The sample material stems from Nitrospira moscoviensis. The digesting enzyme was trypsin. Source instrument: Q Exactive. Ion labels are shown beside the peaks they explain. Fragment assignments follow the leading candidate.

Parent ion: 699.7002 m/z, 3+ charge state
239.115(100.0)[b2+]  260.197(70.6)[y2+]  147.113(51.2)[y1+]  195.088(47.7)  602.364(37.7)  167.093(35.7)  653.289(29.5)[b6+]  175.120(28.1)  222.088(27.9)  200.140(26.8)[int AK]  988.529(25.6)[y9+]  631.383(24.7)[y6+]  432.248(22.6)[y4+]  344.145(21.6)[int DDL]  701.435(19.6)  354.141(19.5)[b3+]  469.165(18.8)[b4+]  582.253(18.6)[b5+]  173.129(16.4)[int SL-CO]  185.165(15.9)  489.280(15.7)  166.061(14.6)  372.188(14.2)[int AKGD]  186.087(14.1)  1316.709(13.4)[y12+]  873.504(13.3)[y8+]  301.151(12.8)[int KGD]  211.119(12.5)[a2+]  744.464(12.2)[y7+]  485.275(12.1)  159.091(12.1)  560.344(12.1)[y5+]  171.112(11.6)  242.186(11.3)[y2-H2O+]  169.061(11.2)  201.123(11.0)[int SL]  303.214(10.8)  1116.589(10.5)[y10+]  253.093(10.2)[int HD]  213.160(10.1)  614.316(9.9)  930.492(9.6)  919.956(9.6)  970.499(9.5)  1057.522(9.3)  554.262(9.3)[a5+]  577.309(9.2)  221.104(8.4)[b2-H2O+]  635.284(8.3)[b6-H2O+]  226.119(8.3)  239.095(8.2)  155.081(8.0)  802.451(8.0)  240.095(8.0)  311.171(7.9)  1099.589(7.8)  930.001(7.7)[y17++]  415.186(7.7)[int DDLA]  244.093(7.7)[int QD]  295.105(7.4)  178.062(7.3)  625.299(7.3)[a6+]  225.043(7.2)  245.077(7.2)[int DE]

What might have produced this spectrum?
THDDLAKSLQDEIAKGDIK
Confidence in the match: 99%
Other contenders: -